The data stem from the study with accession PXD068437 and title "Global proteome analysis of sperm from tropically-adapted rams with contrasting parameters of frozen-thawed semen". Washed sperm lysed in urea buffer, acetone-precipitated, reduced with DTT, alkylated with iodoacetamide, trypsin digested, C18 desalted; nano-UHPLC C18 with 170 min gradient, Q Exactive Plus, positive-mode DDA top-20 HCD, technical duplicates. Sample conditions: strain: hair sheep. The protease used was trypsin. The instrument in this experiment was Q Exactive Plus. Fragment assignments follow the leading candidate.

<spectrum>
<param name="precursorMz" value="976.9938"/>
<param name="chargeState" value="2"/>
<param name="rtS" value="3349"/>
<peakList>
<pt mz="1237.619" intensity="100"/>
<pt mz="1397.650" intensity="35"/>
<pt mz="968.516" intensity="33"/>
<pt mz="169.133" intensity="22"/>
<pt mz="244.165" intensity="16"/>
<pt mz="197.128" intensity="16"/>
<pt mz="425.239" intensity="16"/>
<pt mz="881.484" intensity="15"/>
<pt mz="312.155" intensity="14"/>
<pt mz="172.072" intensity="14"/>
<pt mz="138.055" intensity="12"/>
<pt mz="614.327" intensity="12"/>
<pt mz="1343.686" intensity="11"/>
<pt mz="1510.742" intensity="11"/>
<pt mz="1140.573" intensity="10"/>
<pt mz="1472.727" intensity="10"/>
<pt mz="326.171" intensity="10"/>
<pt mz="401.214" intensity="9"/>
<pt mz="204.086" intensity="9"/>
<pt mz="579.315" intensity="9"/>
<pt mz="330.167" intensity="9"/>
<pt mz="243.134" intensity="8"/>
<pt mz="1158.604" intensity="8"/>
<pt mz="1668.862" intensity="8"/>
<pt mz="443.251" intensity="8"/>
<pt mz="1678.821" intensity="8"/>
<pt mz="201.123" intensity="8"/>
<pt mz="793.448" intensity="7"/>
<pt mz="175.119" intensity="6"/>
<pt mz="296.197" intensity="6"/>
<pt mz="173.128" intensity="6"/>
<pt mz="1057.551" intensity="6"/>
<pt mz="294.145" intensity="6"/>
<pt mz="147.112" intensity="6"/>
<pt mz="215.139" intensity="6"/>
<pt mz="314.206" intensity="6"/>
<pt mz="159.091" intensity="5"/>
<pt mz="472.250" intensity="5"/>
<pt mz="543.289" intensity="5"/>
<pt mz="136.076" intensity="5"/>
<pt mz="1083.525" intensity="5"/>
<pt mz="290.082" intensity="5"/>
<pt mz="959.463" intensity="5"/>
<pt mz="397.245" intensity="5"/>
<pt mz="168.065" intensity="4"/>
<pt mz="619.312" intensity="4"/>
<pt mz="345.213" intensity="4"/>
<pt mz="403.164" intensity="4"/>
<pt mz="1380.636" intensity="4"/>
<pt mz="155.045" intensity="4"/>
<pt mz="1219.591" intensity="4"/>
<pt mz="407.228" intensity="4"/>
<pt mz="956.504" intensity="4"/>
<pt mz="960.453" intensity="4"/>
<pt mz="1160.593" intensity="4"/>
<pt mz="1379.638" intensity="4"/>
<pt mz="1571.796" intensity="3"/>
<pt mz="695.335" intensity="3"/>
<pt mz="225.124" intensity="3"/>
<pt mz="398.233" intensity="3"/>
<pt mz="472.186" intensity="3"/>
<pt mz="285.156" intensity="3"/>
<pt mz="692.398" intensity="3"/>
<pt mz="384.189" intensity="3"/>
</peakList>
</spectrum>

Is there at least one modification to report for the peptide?
Yes, this peptide has carbamidomethylation on C6.

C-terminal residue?
Arginine (R).

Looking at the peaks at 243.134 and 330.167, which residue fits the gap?
gap=87.033; residue=serine (S); residue mass=87.032

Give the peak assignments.
175.119	y1
401.214	y3
472.250	y4
543.289	y5
614.327	y6
881.484	y9
968.516	y10
1140.573	y12
1237.619	y13
619.312	y13(2+)
1397.650	y14
1510.742	y15
243.134	b2
330.167	b3
443.251	b4
384.189	y3-NH3
1379.638	y14-H2O
1380.636	y14-NH3
225.124	b2-H2O
312.155	b3-H2O
425.239	b4-H2O
215.139	a2
173.128	internal LS-CO
201.123	internal LS
296.197	internal LSL-H2O
314.206	internal LSL

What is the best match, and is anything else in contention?
1. ELSLLC(cam)PGDSPAVAAAPER (confidence 99%)